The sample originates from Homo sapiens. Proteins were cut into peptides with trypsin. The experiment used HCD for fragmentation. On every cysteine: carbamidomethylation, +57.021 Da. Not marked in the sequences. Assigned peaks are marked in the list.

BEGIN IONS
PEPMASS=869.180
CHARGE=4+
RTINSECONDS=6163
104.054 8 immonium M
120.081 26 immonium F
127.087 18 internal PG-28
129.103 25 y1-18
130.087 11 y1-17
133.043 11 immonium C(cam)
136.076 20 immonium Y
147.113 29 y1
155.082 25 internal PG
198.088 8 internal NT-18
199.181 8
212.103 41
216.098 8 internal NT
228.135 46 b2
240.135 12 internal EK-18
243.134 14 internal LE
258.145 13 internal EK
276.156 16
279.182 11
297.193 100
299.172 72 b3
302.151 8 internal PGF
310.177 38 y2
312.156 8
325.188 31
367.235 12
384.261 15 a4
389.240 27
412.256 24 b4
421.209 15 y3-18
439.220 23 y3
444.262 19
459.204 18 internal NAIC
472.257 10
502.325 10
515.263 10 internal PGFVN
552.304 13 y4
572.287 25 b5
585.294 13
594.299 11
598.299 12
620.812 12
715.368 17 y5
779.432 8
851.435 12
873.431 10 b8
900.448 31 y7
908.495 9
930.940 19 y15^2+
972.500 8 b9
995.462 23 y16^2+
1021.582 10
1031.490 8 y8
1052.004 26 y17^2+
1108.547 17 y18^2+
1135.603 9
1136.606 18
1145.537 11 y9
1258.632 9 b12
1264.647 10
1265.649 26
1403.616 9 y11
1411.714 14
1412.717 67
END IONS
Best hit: LNAICPGFVNTAILESIEKEENMGQYIEYK
Match confidence: 99%
Modifications: only the fixed ones
Molecular formula: C154H241N37O50S2
Calculated monoisotopic mass: 3472.6894 Da
Bond coverage: 19 of 29
From protein: 15-hydroxyprostaglandin dehydrogenase [NAD(+)] (HPGD, P15428)
Taxon: Homo sapiens
Measured neutral mass: 3472.691 Da
Order taken from the database: L1-N2, P6-F8, N10-A12, S16-K19, G24-Q25